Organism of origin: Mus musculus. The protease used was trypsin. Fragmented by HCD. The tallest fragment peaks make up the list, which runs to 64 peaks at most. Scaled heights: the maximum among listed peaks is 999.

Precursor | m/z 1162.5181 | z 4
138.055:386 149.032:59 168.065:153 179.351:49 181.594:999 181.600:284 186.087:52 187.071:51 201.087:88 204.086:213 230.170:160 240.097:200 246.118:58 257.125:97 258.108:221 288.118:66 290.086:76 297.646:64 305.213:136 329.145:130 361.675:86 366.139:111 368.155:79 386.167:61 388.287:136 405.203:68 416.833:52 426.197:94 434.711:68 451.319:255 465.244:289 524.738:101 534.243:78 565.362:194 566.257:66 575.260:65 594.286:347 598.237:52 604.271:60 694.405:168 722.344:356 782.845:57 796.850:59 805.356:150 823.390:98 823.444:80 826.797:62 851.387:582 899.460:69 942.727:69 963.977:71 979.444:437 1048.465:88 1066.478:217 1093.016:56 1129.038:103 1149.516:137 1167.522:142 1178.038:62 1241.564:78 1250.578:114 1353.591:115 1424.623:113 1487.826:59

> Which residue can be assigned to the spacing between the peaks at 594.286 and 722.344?
Taking the difference yields 128.058, in agreement with glutamine (Q), residue mass 128.059.

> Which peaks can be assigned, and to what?
- 451.319: y1 +K[TMTpro]
- 565.362: y2 +N
- 694.405: y3 +E
- 823.444: y4 +E
- 465.244: b1 +[TMTpro]-C[Carbamidomethyl]
- 594.286: b2 +E
- 722.344: b3 +Q
- 851.387: b4 +E
- 979.444: b5 +Q
- 1066.478: b6 +S
- 1167.522: b7 +T
- 1353.591: b9 +GE
- 1424.623: b10 +A
- 1250.578: y8-H3PO4
- 899.460: y10-H3PO4++
- 963.977: y11-H3PO4++
- 1093.016: y13-H3PO4++
- 1048.465: b6-H2O
- 1149.516: b7-H2O
- 823.390: a4
- 186.087: int. QG
- 187.071: int. GE
- 201.087: int. EA
- 240.097: int. EQ-H2O
- 257.125: int. AQG
- 258.108: int. EQ
- 288.118: int. TGE
- 329.145: int. EAQ
- 368.155: int. QEQ-H2O
- 386.167: int. QEQ
- 305.213: cleaved tag

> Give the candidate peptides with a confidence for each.
[TMTpro]-C[Carbamidomethyl]EQEQSTGEAQGAEQLQDAEEEK[TMTpro]DDS[Phospho]NEEENK[TMTpro]
Match confidence: secure, 99%
Lower-ranked matches: none close

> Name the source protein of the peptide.
Thioredoxin-related transmembrane protein 4 (Tmx4, Q8C0L0), residues 222 to 253.